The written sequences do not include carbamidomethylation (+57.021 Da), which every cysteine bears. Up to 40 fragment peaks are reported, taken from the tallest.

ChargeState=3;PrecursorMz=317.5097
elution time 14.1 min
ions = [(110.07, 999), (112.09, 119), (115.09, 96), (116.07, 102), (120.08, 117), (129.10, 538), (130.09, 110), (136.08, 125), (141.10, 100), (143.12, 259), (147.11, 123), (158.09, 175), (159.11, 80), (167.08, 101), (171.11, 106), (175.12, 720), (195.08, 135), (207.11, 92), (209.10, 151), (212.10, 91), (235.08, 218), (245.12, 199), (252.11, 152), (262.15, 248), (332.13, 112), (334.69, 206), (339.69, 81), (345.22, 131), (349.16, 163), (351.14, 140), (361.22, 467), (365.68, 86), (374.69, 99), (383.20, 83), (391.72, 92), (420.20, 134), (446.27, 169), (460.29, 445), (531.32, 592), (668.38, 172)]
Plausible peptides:
#1 APNHAVVSR (almost certain)
Mods: none | Molecular formula: C40H67N15O12 | Monoisotopic mass: 949.5094 Da | Cleavages seen: 7 of 8 | From protein: Lactotransferrin (LTF, P02788) | Location: 613-621 | Neutral mass: 949.507 Da
Fragment ions:
- Imm-H, 110.07
- Imm-R-NH3, 112.09
- a(2), 141.10
- internal-AV-CO, 143.12
- y(1)-NH3, 158.09
- internal-AV, 171.11
- y(1), 175.12
- internal-HA, 209.10
- internal-PN, 212.10
- y(2)-NH3, 245.12
- internal-NH, 252.11
- y(2), 262.15
- y(6)++, 334.69
- internal-PNH, 349.16
- y(3), 361.22
- y(7)-NH3++, 383.20
- y(7)++, 391.72
- b(4), 420.20
- y(4), 460.29
- y(5), 531.32
- y(6), 668.38

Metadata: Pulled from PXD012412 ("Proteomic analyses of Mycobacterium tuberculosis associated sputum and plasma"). Species in the dataset: Mycobacterium tuberculosis and Homo sapiens. The sample: extract: FASP tryptic digest. Cleaved with trypsin. The measurements used Q Exactive as the mass spectrometer and HCD for fragmentation.